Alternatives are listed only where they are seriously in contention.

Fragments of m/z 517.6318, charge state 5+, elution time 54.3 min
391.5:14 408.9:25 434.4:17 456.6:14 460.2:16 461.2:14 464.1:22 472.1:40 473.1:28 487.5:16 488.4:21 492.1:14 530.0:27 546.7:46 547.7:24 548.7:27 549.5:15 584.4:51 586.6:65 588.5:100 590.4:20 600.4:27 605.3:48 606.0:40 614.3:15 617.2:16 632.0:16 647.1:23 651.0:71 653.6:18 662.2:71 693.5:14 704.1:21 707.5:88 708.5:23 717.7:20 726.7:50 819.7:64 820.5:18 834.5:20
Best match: SM(+15.99)GGKEDLIWELLNQAQEHFGK with a potassium ion in place of a proton (+37.956 Da); the site is not settled, probability 0.90
Organism: Homo sapiens
Fragment annotation: y7 2+ or b8-H2O 2+ 408.9 | b5-NH3 460.2 | y4 488.4 | y9 2+ 530.0 | y13 3+ 546.7 | y14 3+ 584.4 | y5 617.2 | b11 2+ 651.0 | b12 2+ 707.5 | y12 2+ 726.7 | y13 2+ 819.7 | b8 834.5

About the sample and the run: The material is from Homo sapiens. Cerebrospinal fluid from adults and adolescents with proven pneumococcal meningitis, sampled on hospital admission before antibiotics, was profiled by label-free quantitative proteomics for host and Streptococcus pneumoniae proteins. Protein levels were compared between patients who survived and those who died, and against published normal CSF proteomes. Proteolysis was carried out with trypsin. These are CID spectra acquired on LTQ Orbitrap. The fragment scans are low resolution (about ±0.5 m/z).